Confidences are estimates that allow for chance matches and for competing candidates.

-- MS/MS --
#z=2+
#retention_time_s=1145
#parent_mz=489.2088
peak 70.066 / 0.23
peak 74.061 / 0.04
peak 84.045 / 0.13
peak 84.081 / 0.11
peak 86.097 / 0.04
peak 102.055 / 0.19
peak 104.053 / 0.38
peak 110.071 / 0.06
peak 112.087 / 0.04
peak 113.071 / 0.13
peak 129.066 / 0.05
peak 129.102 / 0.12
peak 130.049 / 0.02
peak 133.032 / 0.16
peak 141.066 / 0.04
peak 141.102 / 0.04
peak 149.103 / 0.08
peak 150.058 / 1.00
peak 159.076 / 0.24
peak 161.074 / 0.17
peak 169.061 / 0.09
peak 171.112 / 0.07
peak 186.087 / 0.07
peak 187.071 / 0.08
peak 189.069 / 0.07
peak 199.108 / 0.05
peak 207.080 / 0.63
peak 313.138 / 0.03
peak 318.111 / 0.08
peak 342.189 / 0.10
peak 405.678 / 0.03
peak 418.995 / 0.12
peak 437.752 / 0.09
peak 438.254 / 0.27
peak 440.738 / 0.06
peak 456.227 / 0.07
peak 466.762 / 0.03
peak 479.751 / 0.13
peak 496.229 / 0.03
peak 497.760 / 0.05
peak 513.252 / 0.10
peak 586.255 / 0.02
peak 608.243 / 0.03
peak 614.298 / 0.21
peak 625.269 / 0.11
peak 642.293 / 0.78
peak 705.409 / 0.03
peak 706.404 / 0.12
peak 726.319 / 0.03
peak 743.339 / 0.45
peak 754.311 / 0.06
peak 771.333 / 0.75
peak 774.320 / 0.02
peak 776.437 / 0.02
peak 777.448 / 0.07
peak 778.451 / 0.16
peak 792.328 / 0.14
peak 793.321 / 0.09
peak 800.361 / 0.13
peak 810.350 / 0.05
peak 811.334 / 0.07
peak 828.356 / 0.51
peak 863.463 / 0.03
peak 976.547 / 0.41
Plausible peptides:
- GQRNGEEGM (prob. 0.99)
Formula: C36H60N14O16S
Precursor error: -0.2 ppm
Intensity explained: 68%
Source protein: DnaJ homolog subfamily B member 1 (DNAJB1, P25685)
Ion assignments:
m/z 150.058: y_1
m/z 207.080: y_2
m/z 792.328: y_7
m/z 186.087: b_2
m/z 342.189: b_3
m/z 456.227: b_4
m/z 513.252: b_5
m/z 642.293: b_6
m/z 771.333: b_7
m/z 828.356: b_8
m/z 189.069: y_2-H2O
m/z 318.111: y_3-H2O
m/z 774.320: y_7-H2O
m/z 169.061: b_2-NH3
m/z 496.229: b_5-NH3
m/z 625.269: b_6-NH3
m/z 313.138: b_6-NH3^2
m/z 754.311: b_7-NH3
m/z 810.350: b_8-H2O
m/z 811.334: b_8-NH3
m/z 405.678: b_8-H2O^2
m/z 614.298: a_6
m/z 743.339: a_7
m/z 800.361: a_8
m/z 159.076: internal GE-CO
m/z 187.071: internal GE
m/z 84.045: immonium E-H2O
m/z 102.055: immonium E
m/z 104.053: immonium M
m/z 112.087: immonium R-NH3

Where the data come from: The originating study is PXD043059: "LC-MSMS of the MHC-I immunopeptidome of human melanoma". Sample source (organism): Homo sapiens. Recorded for this sample: extract: MHC class I immunoprecipitated peptides. Digestion protocol: none (no protease). Data were collected on orbitrap.